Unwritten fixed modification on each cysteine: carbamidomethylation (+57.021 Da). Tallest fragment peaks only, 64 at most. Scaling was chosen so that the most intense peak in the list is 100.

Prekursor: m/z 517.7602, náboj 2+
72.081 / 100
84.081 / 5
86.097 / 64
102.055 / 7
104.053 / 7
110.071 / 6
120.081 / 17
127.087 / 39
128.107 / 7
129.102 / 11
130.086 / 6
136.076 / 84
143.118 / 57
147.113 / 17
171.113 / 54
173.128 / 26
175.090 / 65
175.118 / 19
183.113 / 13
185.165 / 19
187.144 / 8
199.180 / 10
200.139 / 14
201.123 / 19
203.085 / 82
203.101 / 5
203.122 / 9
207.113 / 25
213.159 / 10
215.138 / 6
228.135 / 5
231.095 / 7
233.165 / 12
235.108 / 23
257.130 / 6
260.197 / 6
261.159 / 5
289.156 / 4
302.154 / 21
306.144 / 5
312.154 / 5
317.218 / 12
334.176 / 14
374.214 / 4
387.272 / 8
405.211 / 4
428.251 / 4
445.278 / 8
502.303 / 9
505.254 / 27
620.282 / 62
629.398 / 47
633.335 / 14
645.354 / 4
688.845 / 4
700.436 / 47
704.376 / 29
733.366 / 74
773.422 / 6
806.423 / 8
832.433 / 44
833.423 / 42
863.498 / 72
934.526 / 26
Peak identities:
  175.118 y1 +R
  374.214 y3 +QA
  505.254 y4 +M
  620.282 y5 +D
  733.366 y6 +L
  832.433 y7 +V
  203.085 b2 +AM
  302.154 b3 +V
  175.090 a2
  72.081 V immonium
  86.097 L/I immonium
  104.053 M immonium
Hits:
* AMVLDMQAR | 0.99
Modified residues: none | Formula: C42H75N13O13S2 | Calculated monoisotopic mass: 1033.5049 Da | Precursor mass error: +0.9 ppm | Cleavages seen: 6 of 8

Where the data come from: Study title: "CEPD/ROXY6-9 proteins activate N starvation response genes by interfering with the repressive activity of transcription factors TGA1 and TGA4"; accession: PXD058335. Material from Arabidopsis thaliana was analysed. Proximity labeling (TurboID) was used to identify proteins near the glutaredoxin-like protein ROXY9/CEPD in Arabidopsis roots, to understand how CEPDs activate nitrogen starvation response genes through TGA1/TGA4 transcription factors. Roots from UBQ10:HA2-TurboID-ROXY9 lines (cepd quadruple mutant background) and a UBQ10:HA2-TurboID control line, grown under full-nutrition or full-to-low nitrogen transfer regimes, were biotin-labeled in 4 independent experiments. The sample: strain: Col-0; material: root; treatment: biotin 150 µM, 1 h; extract: streptavidin pull-down of biotinylated proteins. Digestion enzyme: trypsin. The spectra were recorded on Q Exactive HF. The peak lists were processed by MaxQuant, which moves fragments of known charge to their 1+ m/z.